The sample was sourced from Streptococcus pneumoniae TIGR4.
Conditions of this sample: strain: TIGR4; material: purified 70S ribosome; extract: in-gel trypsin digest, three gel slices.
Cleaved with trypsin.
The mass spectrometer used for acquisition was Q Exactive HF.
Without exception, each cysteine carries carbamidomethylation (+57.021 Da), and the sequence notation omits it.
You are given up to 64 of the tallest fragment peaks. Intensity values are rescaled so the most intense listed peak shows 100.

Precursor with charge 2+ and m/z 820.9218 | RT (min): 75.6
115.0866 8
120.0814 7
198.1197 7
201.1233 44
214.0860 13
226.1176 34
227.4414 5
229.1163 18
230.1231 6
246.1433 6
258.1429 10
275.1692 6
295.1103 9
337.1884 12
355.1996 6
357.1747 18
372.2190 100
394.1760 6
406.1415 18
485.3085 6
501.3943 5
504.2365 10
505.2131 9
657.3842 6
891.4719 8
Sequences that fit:
#1 DLQFM(ox)VFSATIPQK (confident, 99%)
PTMs: oxidation on M5 | Share of listed intensity explained: 77% | Bonds covered: 8 of 13 | From protein: DEAD-box ATP-dependent RNA helicase CshB (cshB, A0A0H2UPE7) | Position in protein: 177-190 | Species: Streptococcus pneumoniae | Residues the ladder does not order: D1-L2, M5-V6, F7-S8, A9-T10, Q13-K14
Fragment matches: immonium F 120.0814, a(2) 201.1233, int(PQ) 226.1176, b(2) 229.1163, y(2)-NH3 258.1429, y(2) 275.1692, int(FM(ox)) 295.1103, y(3)-NH3 355.1996, b(3) 357.1747, y(3) 372.2190, int(FM(ox)V) 394.1760, y(4) 485.3085, b(4) 504.2365, y(6) 657.3842, y(8) 891.4719